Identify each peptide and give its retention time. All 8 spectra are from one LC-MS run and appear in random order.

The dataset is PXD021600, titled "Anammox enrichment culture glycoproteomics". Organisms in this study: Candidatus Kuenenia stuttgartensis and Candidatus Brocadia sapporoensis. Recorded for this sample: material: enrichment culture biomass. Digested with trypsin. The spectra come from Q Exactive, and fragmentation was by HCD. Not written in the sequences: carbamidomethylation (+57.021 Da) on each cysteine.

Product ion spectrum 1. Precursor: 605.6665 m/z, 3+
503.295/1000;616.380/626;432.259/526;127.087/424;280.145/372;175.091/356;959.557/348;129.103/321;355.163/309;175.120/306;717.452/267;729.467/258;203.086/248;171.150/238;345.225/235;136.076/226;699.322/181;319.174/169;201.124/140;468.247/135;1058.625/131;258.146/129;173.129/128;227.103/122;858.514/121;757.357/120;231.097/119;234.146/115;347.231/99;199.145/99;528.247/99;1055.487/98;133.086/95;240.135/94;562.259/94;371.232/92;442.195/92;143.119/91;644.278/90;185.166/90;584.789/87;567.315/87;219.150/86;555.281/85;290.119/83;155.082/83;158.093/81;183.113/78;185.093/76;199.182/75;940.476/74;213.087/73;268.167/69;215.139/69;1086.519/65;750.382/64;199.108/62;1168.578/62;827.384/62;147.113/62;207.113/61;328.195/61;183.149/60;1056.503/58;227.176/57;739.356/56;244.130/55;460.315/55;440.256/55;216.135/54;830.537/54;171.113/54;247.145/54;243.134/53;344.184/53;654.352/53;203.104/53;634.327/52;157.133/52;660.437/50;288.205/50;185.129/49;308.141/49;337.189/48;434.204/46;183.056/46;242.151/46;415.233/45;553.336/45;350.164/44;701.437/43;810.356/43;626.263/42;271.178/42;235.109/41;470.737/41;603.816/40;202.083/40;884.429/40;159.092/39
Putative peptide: AMSPEQIVTELLASGLR
Assignment confidence: 0.99
Also possible: nothing close
Peak annotations: 175.120 = y1+, 288.205 = y2+, 345.225 = y3+, 432.259 = y4+, 503.295 = y5+, 616.380 = y6+, 729.467 = y7+, 858.514 = y8+, 959.557 = y9+, 1058.625 = y10+, 203.086 = b2+, 290.119 = b3+, 644.278 = b6+, 757.357 = b7+, 1086.519 = b10+, 158.093 = y1-NH3+, 271.178 = y2-NH3+, 415.233 = y4-NH3+, 626.263 = b6-H2O+, 175.091 = a2+, 240.135 = int SGL-H2O, 258.146 = int SGL, 344.184 = int TEL, 355.163 = int PEQ, 442.195 = int SPEQ, 468.247 = int PEQI, 567.315 = int PEQIV
Likely also present: VVGPLSIETSIGSLLLSK, charge 3, m/z 605.03; its peaks: 147.113 = y1+, 199.145 = b2+, 234.146 = y2+, 347.231 = y3+, 460.315 = y4+, 553.336 = b6+, 660.437 = y6+, 717.452 = y7+, 830.537 = y8+
Eluted at 106.6 min

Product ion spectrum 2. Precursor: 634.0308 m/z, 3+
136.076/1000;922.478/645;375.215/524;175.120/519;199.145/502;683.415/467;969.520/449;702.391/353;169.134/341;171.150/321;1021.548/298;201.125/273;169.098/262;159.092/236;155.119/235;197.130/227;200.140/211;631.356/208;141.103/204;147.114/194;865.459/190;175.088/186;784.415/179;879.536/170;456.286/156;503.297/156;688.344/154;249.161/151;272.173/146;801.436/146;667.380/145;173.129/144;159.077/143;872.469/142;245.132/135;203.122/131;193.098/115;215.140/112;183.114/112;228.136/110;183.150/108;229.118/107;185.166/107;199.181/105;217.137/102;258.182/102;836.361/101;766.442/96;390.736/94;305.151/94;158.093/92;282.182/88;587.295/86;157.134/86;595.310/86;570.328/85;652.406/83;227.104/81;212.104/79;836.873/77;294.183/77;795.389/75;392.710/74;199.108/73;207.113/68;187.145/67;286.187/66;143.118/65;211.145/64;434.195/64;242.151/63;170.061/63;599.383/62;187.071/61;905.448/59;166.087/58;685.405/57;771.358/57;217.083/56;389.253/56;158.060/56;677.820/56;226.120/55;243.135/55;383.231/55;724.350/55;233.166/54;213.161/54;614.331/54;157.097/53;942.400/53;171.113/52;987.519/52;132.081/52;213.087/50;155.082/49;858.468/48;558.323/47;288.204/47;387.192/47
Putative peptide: NIKVDIPVVGYAQNTLR
Assignment confidence: 0.99
Also possible: nothing close
Peak annotations: 175.120 = y1+, 288.204 = y2+, 389.253 = y3+, 503.297 = y4+, 631.356 = y5+, 702.391 = y6+, 865.459 = y7+, 922.478 = y8+, 1021.548 = y9+, 558.323 = y15+++, 228.136 = b2+, 570.328 = b5+, 683.415 = b6+, 390.736 = b7++, 879.536 = b8+, 158.093 = y1-NH3+, 614.331 = y5-NH3+, 905.448 = y8-NH3+, 200.140 = a2+, 456.286 = int IKVD, 136.076 = Imm-Y
Eluted at 79.7 min

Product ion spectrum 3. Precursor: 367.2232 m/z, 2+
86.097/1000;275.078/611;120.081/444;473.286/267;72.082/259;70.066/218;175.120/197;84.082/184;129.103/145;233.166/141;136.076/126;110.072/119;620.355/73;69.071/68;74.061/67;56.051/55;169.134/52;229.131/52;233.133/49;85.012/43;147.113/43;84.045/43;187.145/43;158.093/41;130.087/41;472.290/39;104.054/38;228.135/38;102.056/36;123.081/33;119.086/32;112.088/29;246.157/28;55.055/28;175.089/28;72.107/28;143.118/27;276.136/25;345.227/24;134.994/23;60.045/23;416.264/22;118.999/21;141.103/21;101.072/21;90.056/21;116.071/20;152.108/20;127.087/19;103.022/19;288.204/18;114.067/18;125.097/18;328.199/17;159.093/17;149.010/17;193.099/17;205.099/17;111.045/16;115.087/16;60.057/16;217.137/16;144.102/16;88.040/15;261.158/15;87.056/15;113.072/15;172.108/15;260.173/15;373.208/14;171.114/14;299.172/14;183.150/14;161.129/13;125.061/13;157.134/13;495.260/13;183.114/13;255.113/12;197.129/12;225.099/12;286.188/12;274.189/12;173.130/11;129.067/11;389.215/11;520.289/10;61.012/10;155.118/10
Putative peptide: IFGAVAR
Assignment confidence: 0.99
Also possible: nothing close
Peak annotations: 175.120 = y1+, 246.157 = y2+, 345.227 = y3+, 416.264 = y4+, 473.286 = y5+, 620.355 = y6+, 261.158 = b2+, 158.093 = y1-NH3+, 229.131 = y2-NH3+, 328.199 = y3-NH3+, 233.166 = a2+, 101.072 = int GA-CO, 129.067 = int GA, 143.118 = int AV-CO, 171.114 = int AV, 205.099 = int FG, 228.135 = int GAV, 276.136 = int FGA, 299.172 = int GAVA, 72.082 = Imm-V, 86.097 = Imm-L/I, 112.088 = Imm-R-NH3, 120.081 = Imm-F
Eluted at 28.1 min

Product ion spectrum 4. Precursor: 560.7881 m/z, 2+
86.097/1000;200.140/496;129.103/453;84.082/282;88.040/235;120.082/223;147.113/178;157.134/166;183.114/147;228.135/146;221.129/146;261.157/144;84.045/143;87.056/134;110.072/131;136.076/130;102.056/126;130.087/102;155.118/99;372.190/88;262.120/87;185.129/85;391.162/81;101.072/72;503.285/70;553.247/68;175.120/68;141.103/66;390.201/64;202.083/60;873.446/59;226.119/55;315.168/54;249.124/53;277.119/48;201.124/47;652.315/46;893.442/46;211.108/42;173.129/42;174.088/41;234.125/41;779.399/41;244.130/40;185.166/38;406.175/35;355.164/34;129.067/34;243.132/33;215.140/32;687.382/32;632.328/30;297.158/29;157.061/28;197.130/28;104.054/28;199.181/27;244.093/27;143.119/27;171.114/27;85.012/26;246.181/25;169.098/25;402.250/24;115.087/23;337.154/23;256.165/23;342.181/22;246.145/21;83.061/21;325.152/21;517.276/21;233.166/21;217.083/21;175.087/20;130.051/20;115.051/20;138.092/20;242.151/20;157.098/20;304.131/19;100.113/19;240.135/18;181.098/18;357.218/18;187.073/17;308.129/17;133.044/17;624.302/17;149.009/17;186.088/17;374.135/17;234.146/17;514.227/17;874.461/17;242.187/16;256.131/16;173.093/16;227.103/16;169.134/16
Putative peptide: NLNFEIENK
Assignment confidence: 0.99
Also possible: nothing close
Peak annotations: 147.113 = y1+, 261.157 = y2+, 390.201 = y3+, 503.285 = y4+, 632.328 = y5+, 779.399 = y6+, 893.442 = y7+, 228.135 = b2+, 342.181 = b3+, 129.103 = y1-H2O+, 130.087 = y1-NH3+, 244.130 = y2-NH3+, 372.190 = y3-H2O+, 211.108 = b2-NH3+, 325.152 = b3-NH3+, 87.056 = a1+, 200.140 = a2+, 234.125 = int NF-CO, 244.093 = int EN, 249.124 = int FE-CO, 262.120 = int NF, 277.119 = int FE, 391.162 = int NFE, 84.045 = Imm-E-H2O, 84.082 = Imm-K-NH3, 86.097 = Imm-L/I, 102.056 = Imm-E, 120.082 = Imm-F
Eluted at 49.4 min

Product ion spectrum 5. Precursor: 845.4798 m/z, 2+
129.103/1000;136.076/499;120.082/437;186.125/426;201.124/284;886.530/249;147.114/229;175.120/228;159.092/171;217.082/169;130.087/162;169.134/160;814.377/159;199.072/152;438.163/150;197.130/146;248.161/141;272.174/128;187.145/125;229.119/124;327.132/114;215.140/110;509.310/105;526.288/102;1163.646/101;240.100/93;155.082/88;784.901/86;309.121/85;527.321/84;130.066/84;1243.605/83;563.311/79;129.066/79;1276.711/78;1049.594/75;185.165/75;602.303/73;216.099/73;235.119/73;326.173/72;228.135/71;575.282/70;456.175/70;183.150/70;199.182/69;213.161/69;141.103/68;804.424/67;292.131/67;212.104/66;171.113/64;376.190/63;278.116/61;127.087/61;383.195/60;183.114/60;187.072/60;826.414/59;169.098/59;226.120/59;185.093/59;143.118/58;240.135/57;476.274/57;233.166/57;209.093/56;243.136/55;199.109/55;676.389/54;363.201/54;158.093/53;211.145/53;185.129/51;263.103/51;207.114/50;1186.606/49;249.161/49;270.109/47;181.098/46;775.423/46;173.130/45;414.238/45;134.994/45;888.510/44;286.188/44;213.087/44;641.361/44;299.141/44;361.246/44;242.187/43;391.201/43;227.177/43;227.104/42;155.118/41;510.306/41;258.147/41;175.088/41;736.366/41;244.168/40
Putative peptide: DLGKLNYPLLSDITK
Assignment confidence: 0.99
Also possible: nothing close
Peak annotations: 147.114 = y1+, 248.161 = y2+, 361.246 = y3+, 476.274 = y4+, 563.311 = y5+, 676.389 = y6+, 886.530 = y8+, 1049.594 = y9+, 1163.646 = y10+, 1276.711 = y11+, 229.119 = b2+, 414.238 = b4+, 527.321 = b5+, 641.361 = b6+, 804.424 = b7+, 129.103 = y1-H2O+, 130.087 = y1-NH3+, 509.310 = b5-H2O+, 201.124 = a2+, 258.147 = a3+, 391.201 = int LNY, 526.288 = int PLLSD, 136.076 = Imm-Y
Eluted at 88.9 min

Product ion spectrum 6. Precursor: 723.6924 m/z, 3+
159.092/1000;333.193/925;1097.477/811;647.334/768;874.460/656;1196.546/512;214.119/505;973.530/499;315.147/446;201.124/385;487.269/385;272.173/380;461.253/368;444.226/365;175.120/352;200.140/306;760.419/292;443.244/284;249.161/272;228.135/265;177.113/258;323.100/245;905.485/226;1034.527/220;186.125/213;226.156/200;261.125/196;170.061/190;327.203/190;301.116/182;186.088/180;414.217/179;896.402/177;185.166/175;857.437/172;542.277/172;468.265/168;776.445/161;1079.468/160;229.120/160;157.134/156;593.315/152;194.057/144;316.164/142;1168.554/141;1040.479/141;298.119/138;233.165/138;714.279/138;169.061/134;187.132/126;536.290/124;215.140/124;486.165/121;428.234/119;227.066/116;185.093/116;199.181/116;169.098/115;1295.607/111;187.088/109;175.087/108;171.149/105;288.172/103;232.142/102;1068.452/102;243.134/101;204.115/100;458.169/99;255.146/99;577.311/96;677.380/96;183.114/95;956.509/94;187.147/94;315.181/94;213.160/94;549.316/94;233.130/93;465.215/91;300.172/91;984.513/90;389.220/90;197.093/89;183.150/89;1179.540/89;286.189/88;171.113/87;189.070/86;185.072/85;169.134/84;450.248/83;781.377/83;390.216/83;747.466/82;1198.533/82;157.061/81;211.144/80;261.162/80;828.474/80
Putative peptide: KPYFGMGDSGGVVNLWQWK
Assignment confidence: 0.99
Also possible: nothing close
Peak annotations: 333.193 = y2+, 461.253 = y3+, 647.334 = y4+, 760.419 = y5+, 874.460 = y6+, 973.530 = y7+, 487.269 = y7++, 226.156 = b2+, 389.220 = b3+, 536.290 = b4+, 593.315 = b5+, 781.377 = b7+, 896.402 = b8+, 1097.477 = b11+, 1196.546 = b12+, 1295.607 = b13+, 315.181 = y2-H2O+, 316.164 = y2-NH3+, 443.244 = y3-H2O+, 444.226 = y3-NH3+, 857.437 = y6-NH3+, 956.509 = y7-NH3+, 1079.468 = b11-H2O+, 1168.554 = a12+, 186.125 = int VN-CO, 189.070 = int GM, 200.140 = int NL-CO, 214.119 = int VN, 228.135 = int NL, 233.130 = int PY-CO, 261.125 = int PY, 300.172 = int LW, 315.147 = int WQ, 327.203 = int VNL, 414.217 = int NLW, 428.234 = int LWQ, 465.215 = int PYFG, 542.277 = int NLWQ, 159.092 = Imm-W
Eluted at 98.7 min

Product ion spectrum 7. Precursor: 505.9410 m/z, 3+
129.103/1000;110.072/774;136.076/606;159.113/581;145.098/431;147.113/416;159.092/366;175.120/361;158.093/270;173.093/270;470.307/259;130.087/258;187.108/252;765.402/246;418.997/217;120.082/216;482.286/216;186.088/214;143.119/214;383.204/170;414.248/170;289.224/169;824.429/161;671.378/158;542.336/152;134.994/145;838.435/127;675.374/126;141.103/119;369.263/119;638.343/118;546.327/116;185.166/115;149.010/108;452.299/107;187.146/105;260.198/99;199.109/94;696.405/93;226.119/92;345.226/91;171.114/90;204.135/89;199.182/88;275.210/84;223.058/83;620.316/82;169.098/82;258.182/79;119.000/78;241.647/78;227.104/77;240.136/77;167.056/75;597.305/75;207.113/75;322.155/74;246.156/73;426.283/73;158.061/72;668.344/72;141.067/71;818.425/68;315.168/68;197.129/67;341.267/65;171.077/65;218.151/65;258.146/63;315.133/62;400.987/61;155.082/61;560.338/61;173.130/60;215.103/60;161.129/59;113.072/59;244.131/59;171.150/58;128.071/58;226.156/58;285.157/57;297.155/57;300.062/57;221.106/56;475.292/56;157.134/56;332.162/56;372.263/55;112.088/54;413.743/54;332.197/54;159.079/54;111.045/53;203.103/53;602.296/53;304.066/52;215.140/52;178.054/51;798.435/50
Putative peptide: GLQHTTIPADHVAR
Assignment confidence: 0.99
Also possible: nothing close
Peak annotations: 175.120 = y1+, 246.156 = y2+, 345.226 = y3+, 482.286 = y4+, 241.647 = y4++, 597.305 = y5+, 668.344 = y6+, 765.402 = y7+, 383.204 = y7++, 171.114 = b2+, 158.093 = y1-NH3+, 620.316 = b6-H2O+, 143.119 = a2+, 110.072 = Imm-H, 112.088 = Imm-R-NH3
Eluted at 23.2 min

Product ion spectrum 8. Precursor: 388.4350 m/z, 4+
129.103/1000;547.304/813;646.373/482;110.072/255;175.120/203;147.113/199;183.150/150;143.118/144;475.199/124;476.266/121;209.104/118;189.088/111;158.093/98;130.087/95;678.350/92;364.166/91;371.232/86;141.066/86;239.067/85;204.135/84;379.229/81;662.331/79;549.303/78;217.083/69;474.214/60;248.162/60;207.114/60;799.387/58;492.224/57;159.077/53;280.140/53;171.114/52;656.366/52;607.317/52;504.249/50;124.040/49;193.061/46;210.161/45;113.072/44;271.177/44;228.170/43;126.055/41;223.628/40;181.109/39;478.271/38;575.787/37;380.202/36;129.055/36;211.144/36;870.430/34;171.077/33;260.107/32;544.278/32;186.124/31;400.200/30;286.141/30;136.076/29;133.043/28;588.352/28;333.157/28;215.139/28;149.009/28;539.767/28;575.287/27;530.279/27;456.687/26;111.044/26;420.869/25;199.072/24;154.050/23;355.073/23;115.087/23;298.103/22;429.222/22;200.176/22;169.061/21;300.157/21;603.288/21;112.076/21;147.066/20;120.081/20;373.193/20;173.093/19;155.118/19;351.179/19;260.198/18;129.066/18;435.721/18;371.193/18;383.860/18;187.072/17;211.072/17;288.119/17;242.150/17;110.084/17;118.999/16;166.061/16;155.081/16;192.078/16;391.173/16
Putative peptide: NASEAAHAHGIQCGK
Assignment confidence: 0.99
Also possible: nothing close
Peak annotations: 147.113 = y1+, 204.135 = y2+, 364.166 = y3+, 492.224 = y4+, 662.331 = y6+, 799.387 = y7+, 400.200 = y7++, 870.430 = y8+, 435.721 = y8++, 504.249 = y9++, 539.767 = y10++, 575.287 = y11++, 383.860 = y11+++, 129.103 = y1-H2O+, 130.087 = y1-NH3+, 186.124 = y2-H2O+, 474.214 = y4-H2O+, 475.199 = y4-NH3+, 169.061 = b2-NH3+, 158.093 = a2+, 110.072 = Imm-H, 133.043 = Imm-C(cam), 575.787 = y11++ M+1
Likely also present: VAEVMTK, charge 2, m/z 389.21; its peaks: 171.114 = b2+, 248.162 = y2+, 300.157 = b3+, 478.271 = y4+, 607.317 = y5+, 678.350 = y6+
Eluted at 9.1 min